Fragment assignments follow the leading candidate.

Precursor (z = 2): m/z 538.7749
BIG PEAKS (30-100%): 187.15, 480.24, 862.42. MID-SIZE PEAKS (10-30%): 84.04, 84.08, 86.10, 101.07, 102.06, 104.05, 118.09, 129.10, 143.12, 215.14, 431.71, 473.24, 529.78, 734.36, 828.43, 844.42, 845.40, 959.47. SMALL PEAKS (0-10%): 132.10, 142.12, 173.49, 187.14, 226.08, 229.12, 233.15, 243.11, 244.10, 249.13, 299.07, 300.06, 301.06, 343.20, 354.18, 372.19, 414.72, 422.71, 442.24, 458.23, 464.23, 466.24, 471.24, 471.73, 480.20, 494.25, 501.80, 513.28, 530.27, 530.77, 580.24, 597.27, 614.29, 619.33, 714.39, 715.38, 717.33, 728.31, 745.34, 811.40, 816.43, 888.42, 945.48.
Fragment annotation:
118.09 y1
249.13 y2
619.33 y5
734.36 y6
862.42 y7
431.71 y7^2
215.14 b2
343.20 b3
458.23 b4
714.39 b6
828.43 b7
414.72 b7^2
959.47 b8
480.24 b8^2
717.33 y6-NH3
845.40 y7-NH3
422.71 y7-H2O^2
811.40 b7-NH3
471.24 b8-H2O^2
471.73 b8-NH3^2
187.15 a2
243.11 internal QN
244.10 internal QD
372.19 internal QDK
84.04 imm. Q-NH3
84.08 imm. K-NH3
86.10 imm. L/I
101.07 imm. Q
104.05 imm. M
Likeliest peptide: TLQDKQNMV
Match confidence: 99%
Chemical formula: C44H77N13O16S; Monoisotopic mass: 1075.5332 Da; Precursor mass error: +1.9 ppm; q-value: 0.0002; Protein match: Sorting nexin-9 (SNX9, Q9Y5X1); Species: Homo sapiens; Residues the ladder does not order: T1-L2, K5-Q6

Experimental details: The origin of the sample is Homo sapiens. Recorded for this sample: run type: fraction series; strain: SK-N-MC expressing HLA-A*02:01; material: cells; health: Ewing sarcoma; treatment: interferon gamma; dose: 100 IU/mL; time: 24 h; extract: HLA class I peptides (bb7.2 immunoprecipitation); fraction: 1. The workflow contained no protease digestion step. Instrument and fragmentation method: Orbitrap Fusion, HCD.